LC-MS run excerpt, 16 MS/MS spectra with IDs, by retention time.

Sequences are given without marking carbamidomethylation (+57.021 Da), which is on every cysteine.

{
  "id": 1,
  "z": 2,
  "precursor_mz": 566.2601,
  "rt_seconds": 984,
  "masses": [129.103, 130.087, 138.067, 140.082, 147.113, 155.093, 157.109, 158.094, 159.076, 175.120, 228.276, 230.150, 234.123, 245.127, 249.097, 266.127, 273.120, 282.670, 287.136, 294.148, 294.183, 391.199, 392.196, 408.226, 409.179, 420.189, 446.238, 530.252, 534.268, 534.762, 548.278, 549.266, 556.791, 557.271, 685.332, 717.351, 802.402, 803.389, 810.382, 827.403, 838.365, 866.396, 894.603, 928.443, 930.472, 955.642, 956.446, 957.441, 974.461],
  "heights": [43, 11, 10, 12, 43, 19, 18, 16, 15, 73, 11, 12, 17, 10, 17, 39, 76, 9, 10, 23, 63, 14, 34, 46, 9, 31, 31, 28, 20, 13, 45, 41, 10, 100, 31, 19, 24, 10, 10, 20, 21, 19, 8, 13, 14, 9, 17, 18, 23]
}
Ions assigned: y1 = 147.113 | y2 = 294.148 | y3 = 409.179 | y7 = 866.396 | b2 = 266.127 | b7 = 838.365 | y1-H2O = 129.103 | y1-NH3 = 130.087 | y2-CH4SO = 230.150 | b2-NH3 = 249.097 | a7 = 810.382
Proposed peptide: HQLSEQDM[Oxidation]K (prob. 90%)
Probably mixed in: RQEAAEAAER, 2+, precursor 565.78. Ions: y1 = 175.120 | y4 = 446.238 | b6 = 685.332 | y7 = 717.351 | b8 = 827.403 | b9 = 956.446 | y9 = 974.461

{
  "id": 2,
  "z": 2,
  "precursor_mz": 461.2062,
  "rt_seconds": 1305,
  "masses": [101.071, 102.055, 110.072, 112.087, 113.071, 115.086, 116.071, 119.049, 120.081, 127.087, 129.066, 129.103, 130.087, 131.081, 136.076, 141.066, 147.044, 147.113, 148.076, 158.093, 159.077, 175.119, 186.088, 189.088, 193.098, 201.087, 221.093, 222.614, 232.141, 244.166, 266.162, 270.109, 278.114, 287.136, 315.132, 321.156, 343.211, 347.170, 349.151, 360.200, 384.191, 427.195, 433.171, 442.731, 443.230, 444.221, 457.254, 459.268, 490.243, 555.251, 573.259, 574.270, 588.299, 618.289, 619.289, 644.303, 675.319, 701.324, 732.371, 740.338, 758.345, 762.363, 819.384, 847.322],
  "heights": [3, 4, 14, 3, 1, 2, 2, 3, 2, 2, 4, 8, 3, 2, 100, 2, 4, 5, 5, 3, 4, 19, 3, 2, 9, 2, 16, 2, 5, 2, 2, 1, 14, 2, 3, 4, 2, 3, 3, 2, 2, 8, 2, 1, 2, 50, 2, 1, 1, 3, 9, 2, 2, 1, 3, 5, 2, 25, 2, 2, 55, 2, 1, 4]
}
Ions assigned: y1 = 175.119 | y3 = 347.170 | y4 = 444.221 | y4++ = 222.614 | y5 = 573.259 | y5++ = 287.136 | y6 = 644.303 | y7 = 701.324 | y8 = 758.345 | b2 = 221.093 | b3 = 278.114 | b4 = 349.151 | y1-NH3 = 158.093 | y4-NH3 = 427.195 | y5-H2O = 555.251 | y8-H2O = 740.338 | a2 = 193.098 | a4 = 321.156 | internal-GA-CO = 101.071 | internal-GA = 129.066 | internal-GGA = 186.088 | internal-AE = 201.087 | internal-PGD = 270.109 | internal-GGAE = 315.132 | imm E = 102.055 | imm R-NH3 = 112.087 | imm Y = 136.076
Proposed peptide: YGGAEPGDR (prob. 99%)

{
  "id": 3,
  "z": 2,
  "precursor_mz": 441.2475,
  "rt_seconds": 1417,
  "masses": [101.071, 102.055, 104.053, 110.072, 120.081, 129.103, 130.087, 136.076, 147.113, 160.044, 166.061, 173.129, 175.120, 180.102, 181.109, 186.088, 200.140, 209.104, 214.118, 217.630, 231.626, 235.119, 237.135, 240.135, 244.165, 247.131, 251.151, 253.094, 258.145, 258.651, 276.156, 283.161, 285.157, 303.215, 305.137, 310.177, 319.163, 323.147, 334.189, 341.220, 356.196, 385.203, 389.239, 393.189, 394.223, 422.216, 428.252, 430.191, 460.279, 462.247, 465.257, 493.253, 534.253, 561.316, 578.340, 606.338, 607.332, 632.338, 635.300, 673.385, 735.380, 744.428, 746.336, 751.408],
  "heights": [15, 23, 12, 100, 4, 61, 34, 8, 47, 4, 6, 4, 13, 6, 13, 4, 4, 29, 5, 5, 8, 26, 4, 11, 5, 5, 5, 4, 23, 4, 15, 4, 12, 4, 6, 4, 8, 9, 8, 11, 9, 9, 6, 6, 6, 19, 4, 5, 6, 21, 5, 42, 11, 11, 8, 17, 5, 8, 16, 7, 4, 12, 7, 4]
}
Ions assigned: y1 = 147.113 | y2 = 276.156 | y3 = 389.239 | y4 = 460.279 | y6 = 673.385 | y7 = 744.428 | b2 = 209.104 | b3 = 323.147 | b4 = 422.216 | b5 = 493.253 | b5++ = 247.131 | b6 = 606.338 | b7 = 735.380 | y1-H2O = 129.103 | y1-NH3 = 130.087 | y2-H2O = 258.145 | b3-H2O = 305.137 | a2 = 181.109 | a4 = 394.223 | a5 = 465.257 | a6 = 578.340 | internal-AN = 186.088 | internal-NV = 214.118 | internal-ANV = 285.157 | internal-ANVA = 356.196 | imm E = 102.055 | imm H = 110.072
Proposed peptide: HANVAIEK (prob. 99%)

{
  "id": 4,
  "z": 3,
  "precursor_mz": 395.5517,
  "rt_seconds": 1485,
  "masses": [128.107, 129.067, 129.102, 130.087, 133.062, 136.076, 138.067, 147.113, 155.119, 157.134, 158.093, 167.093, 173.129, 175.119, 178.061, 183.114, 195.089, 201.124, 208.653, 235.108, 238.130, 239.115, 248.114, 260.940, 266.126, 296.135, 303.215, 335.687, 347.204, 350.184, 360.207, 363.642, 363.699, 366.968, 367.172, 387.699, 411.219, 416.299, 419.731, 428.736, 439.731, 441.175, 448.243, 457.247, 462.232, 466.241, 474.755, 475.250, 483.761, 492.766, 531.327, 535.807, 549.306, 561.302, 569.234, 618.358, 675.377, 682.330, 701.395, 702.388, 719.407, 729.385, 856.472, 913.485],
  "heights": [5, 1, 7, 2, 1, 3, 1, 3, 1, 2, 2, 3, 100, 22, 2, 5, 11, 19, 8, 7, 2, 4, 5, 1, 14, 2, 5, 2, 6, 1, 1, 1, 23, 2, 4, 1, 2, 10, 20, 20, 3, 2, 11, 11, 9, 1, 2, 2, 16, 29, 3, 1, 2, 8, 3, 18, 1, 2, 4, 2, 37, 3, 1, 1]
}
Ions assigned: y1 = 175.119 | y2 = 303.215 | y3 = 416.299 | y3++ = 208.653 | y4 = 531.327 | y5 = 618.358 | y6 = 719.407 | y6++ = 360.207 | y7 = 856.472 | y7++ = 428.736 | y8 = 913.485 | y8++ = 457.247 | y9++ = 492.766 | y10++ = 549.306 | b2 = 201.124 | b5 = 466.241 | y1-NH3 = 158.093 | y6-H2O = 701.395 | y7-H2O++ = 419.731 | y8-H2O++ = 448.243 | y9-H2O++ = 483.761 | b2-H2O = 183.114 | a2 = 173.129 | internal-AG = 129.067 | internal-GH-CO = 167.093 | internal-GH = 195.089 | internal-HT = 239.115 | internal-AGH = 266.126 | internal-GHT = 296.135 | internal-AGHT = 367.172 | internal-HTSD = 441.175
Proposed peptide: SLAGHTSDLKR (prob. 99%)

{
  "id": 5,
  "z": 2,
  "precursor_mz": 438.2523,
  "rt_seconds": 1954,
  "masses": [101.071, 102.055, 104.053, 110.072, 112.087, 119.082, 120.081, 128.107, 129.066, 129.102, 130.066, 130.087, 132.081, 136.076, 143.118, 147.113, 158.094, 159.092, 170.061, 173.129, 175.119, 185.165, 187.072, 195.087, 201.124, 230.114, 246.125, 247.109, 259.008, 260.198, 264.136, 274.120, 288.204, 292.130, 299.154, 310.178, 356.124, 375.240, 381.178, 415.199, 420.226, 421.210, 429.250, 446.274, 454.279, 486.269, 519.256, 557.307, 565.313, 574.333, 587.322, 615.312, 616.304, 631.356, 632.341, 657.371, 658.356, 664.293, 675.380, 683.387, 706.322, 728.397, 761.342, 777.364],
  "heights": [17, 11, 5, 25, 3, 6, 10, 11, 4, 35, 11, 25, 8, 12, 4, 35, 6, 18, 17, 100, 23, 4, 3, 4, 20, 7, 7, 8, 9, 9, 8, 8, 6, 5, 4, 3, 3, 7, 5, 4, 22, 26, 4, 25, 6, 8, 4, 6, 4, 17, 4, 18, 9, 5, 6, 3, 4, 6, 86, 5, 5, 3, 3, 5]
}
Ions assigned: y1 = 175.119 | y2 = 288.204 | y3 = 375.240 | y4 = 446.274 | y5 = 574.333 | y6 = 675.380 | b2 = 201.124 | y1-NH3 = 158.094 | y5-NH3 = 557.307 | y6-H2O = 657.371 | y6-NH3 = 658.356 | a2 = 173.129 | precursor-H2O++ = 429.250 | imm Q = 101.071 | imm R-NH3 = 112.087
Proposed peptide: TVTQASLR (prob. 99%)

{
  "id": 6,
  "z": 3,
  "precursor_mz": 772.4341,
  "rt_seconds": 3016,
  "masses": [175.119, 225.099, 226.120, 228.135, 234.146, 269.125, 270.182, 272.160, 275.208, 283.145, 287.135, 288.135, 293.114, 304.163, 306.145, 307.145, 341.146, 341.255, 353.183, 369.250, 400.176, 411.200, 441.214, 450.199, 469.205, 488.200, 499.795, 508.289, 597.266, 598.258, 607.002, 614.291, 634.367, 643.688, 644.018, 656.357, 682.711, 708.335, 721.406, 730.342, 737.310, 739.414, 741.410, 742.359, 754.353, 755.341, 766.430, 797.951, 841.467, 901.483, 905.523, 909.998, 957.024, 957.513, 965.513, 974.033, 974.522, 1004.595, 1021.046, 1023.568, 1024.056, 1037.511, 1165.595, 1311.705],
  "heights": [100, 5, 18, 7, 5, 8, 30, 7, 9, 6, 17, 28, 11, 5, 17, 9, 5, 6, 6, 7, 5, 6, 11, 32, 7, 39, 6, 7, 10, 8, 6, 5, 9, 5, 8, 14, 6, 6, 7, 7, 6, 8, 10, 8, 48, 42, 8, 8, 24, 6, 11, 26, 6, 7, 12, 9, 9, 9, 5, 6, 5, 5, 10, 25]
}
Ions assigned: y2 = 275.208 | y8++ = 499.795 | y11 = 1311.705 | y11++ = 656.357 | y13++ = 741.410 | y14++ = 797.951 | y15++ = 841.467 | y16++ = 909.998 | y17++ = 974.033 | y18++ = 1023.568 | y18+++ = 682.711 | y20+++ = 739.414 | b3 = 270.182 | b4 = 369.250 | b6 = 634.367 | b7 = 721.406 | b9 = 905.523 | b10 = 1004.595 | b18++ = 957.024 | b19++ = 1021.046 | y16-NH3++ = 901.483 | y17-NH3++ = 965.513 | a4 = 341.255 | precursor-H2O+++ = 766.430 | internal-SIA = 272.160
Proposed peptide: VGIVQHSIAVPTDRPVNEQKK (prob. 99%)

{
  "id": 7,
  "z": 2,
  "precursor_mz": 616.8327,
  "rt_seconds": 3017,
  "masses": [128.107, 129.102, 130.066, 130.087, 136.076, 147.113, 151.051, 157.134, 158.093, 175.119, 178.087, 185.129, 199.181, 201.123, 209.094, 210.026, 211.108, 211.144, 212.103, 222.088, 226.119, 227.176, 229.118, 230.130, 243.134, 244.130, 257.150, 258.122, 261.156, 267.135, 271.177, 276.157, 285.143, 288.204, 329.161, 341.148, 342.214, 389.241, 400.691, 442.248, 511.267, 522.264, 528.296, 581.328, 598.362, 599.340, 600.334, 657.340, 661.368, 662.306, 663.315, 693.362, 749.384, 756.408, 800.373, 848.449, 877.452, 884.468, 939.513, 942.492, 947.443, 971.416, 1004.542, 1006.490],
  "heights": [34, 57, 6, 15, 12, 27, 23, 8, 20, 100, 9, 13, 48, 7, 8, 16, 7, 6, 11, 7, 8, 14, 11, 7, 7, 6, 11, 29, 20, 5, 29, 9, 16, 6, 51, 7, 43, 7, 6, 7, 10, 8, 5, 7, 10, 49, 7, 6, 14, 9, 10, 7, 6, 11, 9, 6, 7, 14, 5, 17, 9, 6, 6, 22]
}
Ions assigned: y1 = 147.113 | y4 = 522.264 | y6 = 749.384 | y7 = 877.452 | y8 = 1006.490 | b2 = 227.176 | y1-H2O = 129.102 | y1-NH3 = 130.087 | y8-CH4SO = 942.492 | a2 = 199.181
Proposed peptide: IIEQNIM[Oxidation]EVK (prob. 90%)

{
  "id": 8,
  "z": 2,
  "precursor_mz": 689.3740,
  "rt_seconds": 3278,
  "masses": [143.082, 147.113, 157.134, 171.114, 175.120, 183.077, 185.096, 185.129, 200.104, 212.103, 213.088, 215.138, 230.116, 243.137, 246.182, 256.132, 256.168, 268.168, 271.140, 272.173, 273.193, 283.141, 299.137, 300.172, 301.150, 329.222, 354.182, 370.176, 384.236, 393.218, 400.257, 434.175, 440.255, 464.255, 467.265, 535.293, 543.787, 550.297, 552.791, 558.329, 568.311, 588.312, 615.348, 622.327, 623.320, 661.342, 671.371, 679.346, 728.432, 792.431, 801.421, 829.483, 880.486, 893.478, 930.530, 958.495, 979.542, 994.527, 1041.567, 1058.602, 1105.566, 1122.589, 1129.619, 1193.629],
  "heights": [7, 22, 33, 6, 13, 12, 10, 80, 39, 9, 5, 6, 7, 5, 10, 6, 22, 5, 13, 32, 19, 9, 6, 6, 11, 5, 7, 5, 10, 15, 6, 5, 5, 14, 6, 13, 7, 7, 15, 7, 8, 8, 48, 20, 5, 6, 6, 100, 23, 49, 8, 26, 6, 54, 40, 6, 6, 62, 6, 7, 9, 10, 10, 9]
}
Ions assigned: y1 = 147.113 | y2 = 246.182 | y3 = 393.218 | y4 = 464.255 | y5 = 535.293 | y6 = 622.327 | y7 = 679.346 | y8 = 792.431 | y9 = 893.478 | y10 = 994.527 | y11 = 1122.589 | y12 = 1193.629 | b2 = 185.129 | b3 = 256.168 | y3-CH4SO = 329.222 | y4-CH4SO = 400.257 | y6-CH4SO = 558.329 | y7-CH4SO = 615.348 | y7-H2O = 661.342 | y8-CH4SO = 728.432 | y9-CH4SO = 829.483 | y10-CH4SO = 930.530 | y11-NH3 = 1105.566 | y11-H2O++ = 552.791 | y12-CH4SO = 1129.619 | y12-H2O++ = 588.312 | b5-H2O = 467.265 | b6-H2O = 568.311 | a2 = 157.134 | internal-AA = 143.082 | internal-LG = 171.114 | internal-AQ = 200.104 | internal-QT-H2O = 212.103 | internal-TL = 215.138 | internal-QT = 230.116 | internal-AAQ = 271.140 | internal-AQT-H2O = 283.141 | internal-AQT = 301.150
Proposed peptide: LAAQTTLGSAAM[Oxidation]VK (prob. 99%)

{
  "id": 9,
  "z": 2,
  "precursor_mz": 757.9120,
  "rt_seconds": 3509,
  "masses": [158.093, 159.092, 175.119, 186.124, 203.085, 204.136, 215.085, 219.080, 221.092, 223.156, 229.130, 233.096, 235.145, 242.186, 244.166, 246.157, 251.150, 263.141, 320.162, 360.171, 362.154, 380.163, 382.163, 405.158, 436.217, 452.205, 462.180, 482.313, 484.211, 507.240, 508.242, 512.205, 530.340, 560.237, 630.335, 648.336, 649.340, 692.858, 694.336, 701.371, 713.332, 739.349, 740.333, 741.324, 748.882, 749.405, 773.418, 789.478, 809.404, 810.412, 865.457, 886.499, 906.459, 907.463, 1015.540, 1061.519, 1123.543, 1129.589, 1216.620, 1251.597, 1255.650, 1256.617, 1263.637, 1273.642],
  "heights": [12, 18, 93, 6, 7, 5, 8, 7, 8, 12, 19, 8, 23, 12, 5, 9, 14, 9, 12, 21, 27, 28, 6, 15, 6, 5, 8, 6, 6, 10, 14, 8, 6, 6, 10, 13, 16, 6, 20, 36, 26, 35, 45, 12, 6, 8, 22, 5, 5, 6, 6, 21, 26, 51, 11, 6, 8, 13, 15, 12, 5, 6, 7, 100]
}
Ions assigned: y1 = 175.119 | y6 = 773.418 | y7 = 886.499 | y8 = 1015.540 | y9 = 1129.589 | y10 = 1216.620 | y11 = 1273.642 | y12++ = 701.371 | b2 = 242.186 | y1-NH3 = 158.093 | y11-NH3 = 1256.617 | y12-NH3++ = 692.858 | precursor-NH3++ = 749.405
Proposed peptide: LKGSNEINEELLR (prob. 99%)

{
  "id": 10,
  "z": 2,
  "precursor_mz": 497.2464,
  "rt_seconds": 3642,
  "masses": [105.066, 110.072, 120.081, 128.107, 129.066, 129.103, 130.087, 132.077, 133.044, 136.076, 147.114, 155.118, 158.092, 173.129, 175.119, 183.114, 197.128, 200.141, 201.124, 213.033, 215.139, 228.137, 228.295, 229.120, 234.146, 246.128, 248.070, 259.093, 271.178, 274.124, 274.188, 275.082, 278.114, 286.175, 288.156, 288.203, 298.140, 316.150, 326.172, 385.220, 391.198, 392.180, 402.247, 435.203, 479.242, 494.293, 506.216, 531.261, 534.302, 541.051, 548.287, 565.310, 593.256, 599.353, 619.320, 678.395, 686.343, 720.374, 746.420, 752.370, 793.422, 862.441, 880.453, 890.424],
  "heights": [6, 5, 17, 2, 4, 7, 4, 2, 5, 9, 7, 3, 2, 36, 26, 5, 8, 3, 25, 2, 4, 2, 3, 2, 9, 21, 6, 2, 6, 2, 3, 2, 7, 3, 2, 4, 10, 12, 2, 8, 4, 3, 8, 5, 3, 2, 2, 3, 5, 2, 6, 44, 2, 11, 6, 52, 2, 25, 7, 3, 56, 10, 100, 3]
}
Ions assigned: y1 = 175.119 | y3 = 435.203 | y4 = 548.287 | y5 = 619.320 | y6 = 720.374 | b2 = 274.124 | y1-NH3 = 158.092 | y4-NH3 = 531.261 | a1 = 133.044 | a2 = 246.128
Proposed peptide: CLTAIMER (prob. 98%)

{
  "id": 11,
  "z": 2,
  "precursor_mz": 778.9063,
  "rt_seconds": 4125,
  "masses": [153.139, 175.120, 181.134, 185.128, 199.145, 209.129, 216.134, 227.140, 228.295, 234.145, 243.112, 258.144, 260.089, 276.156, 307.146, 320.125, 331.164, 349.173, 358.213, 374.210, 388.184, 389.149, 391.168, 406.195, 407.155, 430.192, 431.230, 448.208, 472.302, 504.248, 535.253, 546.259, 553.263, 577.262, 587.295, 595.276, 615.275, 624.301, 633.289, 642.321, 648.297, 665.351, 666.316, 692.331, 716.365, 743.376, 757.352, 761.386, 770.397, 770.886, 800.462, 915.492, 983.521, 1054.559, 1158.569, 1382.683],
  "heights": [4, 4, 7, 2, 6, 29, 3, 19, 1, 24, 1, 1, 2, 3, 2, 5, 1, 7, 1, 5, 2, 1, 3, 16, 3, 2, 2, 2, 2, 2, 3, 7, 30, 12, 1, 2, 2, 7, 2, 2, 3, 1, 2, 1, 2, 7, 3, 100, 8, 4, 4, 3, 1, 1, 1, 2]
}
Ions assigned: y1 = 175.120 | y7 = 800.462 | y8 = 915.492 | y11 = 1158.569 | b6 = 642.321 | b7 = 757.352 | b9 = 983.521 | b10 = 1054.559 | b13 = 1382.683 | y13-NH3++ = 692.331 | b6-H2O = 624.301 | precursor-NH3++ = 770.397
Proposed peptide: RLEGADDLIAQAER (prob. 90%)

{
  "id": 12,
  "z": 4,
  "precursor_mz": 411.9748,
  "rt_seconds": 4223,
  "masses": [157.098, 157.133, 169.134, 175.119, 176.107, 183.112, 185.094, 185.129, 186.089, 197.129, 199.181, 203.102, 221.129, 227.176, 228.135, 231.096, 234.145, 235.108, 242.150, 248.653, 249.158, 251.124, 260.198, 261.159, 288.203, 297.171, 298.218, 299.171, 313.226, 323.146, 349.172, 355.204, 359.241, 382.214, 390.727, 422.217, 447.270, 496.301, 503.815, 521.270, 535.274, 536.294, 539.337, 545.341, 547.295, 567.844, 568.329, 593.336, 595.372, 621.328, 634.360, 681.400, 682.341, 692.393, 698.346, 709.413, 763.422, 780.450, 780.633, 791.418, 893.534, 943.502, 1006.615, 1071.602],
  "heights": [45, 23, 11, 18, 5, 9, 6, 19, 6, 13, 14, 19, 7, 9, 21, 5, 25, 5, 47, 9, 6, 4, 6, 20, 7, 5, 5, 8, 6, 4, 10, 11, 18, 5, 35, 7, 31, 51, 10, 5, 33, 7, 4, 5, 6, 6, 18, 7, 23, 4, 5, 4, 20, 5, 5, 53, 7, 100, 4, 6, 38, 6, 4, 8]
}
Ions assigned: y5 = 568.329 | y6 = 681.400 | y8 = 943.502 | y9 = 1071.602 | y9++ = 536.294 | y11++ = 634.360 | a2 = 221.129
Proposed peptide: FTEPVKDFLGQHVK (prob. 90%)
Probably mixed in: VGALLANVHALR, 3+, precursor 411.92. Ions: b2 = 157.098 | y1 = 175.119 | b3 = 228.135 | y2 = 288.203 | y3 = 359.241 | y4 = 496.301 | y5 = 595.372 | y6 = 709.413 | y7 = 780.450 | y8 = 893.534 | y9 = 1006.615

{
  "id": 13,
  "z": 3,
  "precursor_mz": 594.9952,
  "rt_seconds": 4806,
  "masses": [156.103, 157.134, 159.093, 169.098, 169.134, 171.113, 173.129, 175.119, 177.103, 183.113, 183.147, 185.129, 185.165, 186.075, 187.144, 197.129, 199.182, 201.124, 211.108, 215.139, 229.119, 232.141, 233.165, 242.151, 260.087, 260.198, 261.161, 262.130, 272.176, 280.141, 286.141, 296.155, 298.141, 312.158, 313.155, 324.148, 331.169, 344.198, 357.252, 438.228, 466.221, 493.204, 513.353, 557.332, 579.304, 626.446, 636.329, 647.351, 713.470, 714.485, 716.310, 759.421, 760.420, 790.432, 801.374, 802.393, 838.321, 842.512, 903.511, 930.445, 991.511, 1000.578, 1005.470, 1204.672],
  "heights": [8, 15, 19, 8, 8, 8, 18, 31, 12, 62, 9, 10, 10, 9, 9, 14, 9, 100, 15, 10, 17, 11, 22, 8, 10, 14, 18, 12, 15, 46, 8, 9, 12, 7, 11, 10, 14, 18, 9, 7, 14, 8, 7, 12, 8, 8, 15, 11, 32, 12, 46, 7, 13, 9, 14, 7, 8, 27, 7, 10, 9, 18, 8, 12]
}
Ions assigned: y2 = 260.198 | y3 = 357.252 | y4 = 513.353 | y6 = 713.470 | y7 = 842.512 | y9 = 1000.578 | y11 = 1204.672 | b3 = 280.141 | b4 = 466.221 | b5 = 579.304 | b6 = 636.329 | b3-H2O = 262.130 | a4 = 438.228 | imm W = 159.093
Proposed peptide: AAHWLGFGTESLRPIK (prob. 99%)

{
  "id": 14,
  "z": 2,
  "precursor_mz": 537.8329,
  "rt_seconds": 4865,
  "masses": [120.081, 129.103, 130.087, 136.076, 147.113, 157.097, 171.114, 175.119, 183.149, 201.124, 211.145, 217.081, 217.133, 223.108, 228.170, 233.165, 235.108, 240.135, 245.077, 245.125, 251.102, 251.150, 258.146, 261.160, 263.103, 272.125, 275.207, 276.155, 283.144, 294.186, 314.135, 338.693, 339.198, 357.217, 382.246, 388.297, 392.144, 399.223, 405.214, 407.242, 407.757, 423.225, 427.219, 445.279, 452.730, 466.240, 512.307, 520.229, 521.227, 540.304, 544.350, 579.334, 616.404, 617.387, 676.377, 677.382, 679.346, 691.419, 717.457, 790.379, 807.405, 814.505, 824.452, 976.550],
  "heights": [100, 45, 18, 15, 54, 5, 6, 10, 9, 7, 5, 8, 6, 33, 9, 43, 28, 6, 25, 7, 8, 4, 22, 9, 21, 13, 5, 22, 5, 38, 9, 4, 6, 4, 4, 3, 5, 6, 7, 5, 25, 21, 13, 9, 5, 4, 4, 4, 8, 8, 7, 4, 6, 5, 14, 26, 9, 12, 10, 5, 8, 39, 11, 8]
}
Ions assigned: y1 = 147.113 | y2 = 275.207 | y3 = 388.297 | y5 = 616.404 | y6 = 717.457 | y7 = 814.505 | y7++ = 407.757 | b2 = 261.160 | y1-H2O = 129.103 | y1-NH3 = 130.087 | a2 = 233.165 | internal-PTD = 314.135 | internal-LPTD = 427.219 | internal-PTDIL = 540.304 | imm F = 120.081
Proposed peptide: FLPTDILKK (prob. 99%)

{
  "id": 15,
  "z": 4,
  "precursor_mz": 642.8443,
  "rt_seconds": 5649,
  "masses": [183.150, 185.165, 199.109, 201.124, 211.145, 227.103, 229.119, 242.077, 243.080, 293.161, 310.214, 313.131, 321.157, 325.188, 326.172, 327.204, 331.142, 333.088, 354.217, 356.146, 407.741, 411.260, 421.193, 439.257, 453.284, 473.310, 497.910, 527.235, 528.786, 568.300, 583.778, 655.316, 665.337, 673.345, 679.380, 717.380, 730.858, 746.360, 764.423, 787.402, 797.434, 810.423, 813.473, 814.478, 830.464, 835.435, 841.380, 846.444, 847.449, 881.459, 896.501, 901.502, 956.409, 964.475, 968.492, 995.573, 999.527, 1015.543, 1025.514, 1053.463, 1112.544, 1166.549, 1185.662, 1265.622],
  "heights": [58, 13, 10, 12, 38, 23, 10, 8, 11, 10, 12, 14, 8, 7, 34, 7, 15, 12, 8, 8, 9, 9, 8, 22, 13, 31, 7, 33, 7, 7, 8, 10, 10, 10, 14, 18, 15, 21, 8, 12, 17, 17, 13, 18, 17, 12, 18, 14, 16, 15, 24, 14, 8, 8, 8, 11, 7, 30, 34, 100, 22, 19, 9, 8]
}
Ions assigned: y4 = 473.310 | y6 = 717.380 | y7 = 830.464 | y8 = 901.502 | y9 = 1015.543 | y11 = 1185.662 | y12++ = 673.345 | y13++ = 730.858 | y14++ = 787.402 | b3 = 331.142 | b8 = 797.434 | b9 = 896.501 | b10 = 995.573 | b3-H2O = 313.131 | internal-PGAV = 325.188 | internal-PTK = 327.204 | internal-DCG = 333.088 | internal-KPGA = 354.217
Proposed peptide: GSWIKPGAVVIDCGINAIEDPTKK (prob. 99%)

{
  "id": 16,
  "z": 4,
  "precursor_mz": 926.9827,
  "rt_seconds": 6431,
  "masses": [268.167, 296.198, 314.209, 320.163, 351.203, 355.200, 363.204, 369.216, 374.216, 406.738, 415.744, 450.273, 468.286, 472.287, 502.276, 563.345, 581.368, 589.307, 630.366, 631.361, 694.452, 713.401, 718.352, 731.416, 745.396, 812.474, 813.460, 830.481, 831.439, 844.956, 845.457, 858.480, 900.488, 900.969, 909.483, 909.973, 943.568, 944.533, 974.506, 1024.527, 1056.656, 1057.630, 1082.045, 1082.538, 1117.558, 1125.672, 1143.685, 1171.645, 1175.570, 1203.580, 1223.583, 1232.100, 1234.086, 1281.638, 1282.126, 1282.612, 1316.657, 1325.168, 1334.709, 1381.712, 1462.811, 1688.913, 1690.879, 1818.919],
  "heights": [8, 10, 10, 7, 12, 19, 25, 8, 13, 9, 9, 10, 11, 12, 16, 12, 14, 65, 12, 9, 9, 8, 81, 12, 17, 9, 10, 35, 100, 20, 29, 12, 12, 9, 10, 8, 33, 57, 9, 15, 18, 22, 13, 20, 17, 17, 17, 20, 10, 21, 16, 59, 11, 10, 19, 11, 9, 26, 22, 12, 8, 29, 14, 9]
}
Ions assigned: y3 = 374.216 | y4 = 502.276 | y5 = 589.307 | y6 = 718.352 | y7 = 831.439 | y8 = 944.533 | y10 = 1171.645 | y11 = 1334.709 | y12 = 1462.811 | y14 = 1688.913 | y14++ = 844.956 | y15++ = 909.483 | y17++ = 1024.527 | y18++ = 1082.045 | y19++ = 1117.558 | y21++ = 1203.580 | y22++ = 1232.100 | y23++ = 1281.638 | b3 = 363.204 | b6 = 630.366 | b7 = 731.416 | b8 = 830.481 | b8++ = 415.744 | b9 = 943.568 | b9++ = 472.287 | b10 = 1056.656 | b11 = 1143.685 | y15-H2O++ = 900.488 | y15-NH3++ = 900.969 | y22-NH3++ = 1223.583 | b7-H2O = 713.401 | b8-H2O = 812.474 | b8-NH3 = 813.460 | b8-H2O++ = 406.738 | b11-H2O = 1125.672 | b11-H2O++ = 563.345 | internal-PGL = 268.167 | internal-LTV-H2O = 296.198 | internal-LTV = 314.209 | internal-PEK = 355.200 | internal-PGLT = 369.216 | internal-PGLTV = 468.286 | internal-PGLTVL = 581.368 | internal-PEKYNL = 745.396 | y14++ isotope = 845.457 | y18++ isotope = 1082.538
Proposed peptide: AKYPGLTVLLSVGGDADTEEPEKYNLLLESQQAR (prob. 99%)

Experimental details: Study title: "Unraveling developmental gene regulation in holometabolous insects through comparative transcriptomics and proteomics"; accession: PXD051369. Sample source (organism): Bombyx mori. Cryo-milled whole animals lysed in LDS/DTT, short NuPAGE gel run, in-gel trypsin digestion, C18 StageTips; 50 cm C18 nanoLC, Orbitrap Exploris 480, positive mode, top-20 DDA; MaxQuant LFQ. Sample conditions: material: whole animal; time: pupa, day 3 post-pupation; stage: pupa. Peptides were generated by digestion with trypsin. Note that the data were acquired on Orbitrap Exploris 480 with HCD fragmentation.